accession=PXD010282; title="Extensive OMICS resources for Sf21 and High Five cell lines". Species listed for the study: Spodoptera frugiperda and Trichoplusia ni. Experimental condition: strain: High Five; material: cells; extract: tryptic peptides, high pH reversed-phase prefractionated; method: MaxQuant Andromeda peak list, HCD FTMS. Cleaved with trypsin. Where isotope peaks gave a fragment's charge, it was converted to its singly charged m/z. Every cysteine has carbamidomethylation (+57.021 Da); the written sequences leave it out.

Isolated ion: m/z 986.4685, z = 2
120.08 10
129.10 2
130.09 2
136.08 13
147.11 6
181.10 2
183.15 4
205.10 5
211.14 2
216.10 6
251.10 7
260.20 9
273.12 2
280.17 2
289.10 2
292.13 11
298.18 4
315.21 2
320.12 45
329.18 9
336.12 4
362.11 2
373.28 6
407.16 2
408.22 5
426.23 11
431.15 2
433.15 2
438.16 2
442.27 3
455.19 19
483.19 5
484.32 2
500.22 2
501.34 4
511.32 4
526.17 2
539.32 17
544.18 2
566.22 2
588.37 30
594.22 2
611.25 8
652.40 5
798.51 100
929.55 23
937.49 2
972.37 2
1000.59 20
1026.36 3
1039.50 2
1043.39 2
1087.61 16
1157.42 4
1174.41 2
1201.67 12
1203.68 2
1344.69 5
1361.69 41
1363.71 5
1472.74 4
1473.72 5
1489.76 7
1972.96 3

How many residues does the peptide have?
17 residues in total.

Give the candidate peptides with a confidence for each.
FGDYQCNSAMPISQLLK
Est. probability: 0.99

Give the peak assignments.
147.11: y1 | 260.20: y2 | 373.28: y3 | 501.34: y4 | 588.37: y5 | 798.51: y7 | 929.55: y8 | 1000.59: y9 | 1087.61: y10 | 1201.67: y11 | 1361.69: y12 | 1489.76: y13 | 205.10: b2 | 320.12: b3 | 483.19: b4 | 611.25: b5 | 1043.39: b9 | 129.10: y1-H2O | 130.09: y1-NH3 | 484.32: y4-NH3 | 594.22: b5-NH3 | 1026.36: b9-NH3 | 1157.42: b10-NH3 | 292.13: a3 | 455.19: a4 | 183.15: int(PI-CO) | 211.14: int(PI) | 216.10: int(SQ) | 273.12: int(NSA) | 280.17: int(PIS-H2O) | 289.10: int(QC) | 298.18: int(PIS) | 329.18: int(ISQ) | 336.12: int(GDY) | 362.11: int(CNS) | 426.23: int(PISQ) | 433.15: int(CNSA) | 442.27: int(ISQL) | 539.32: int(PISQL) | 652.40: int(PISQLL) | 120.08: imm. F | 136.08: imm. Y

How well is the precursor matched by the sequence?
The m/z should be 986.4688 in theory, so the error is -0.3 ppm.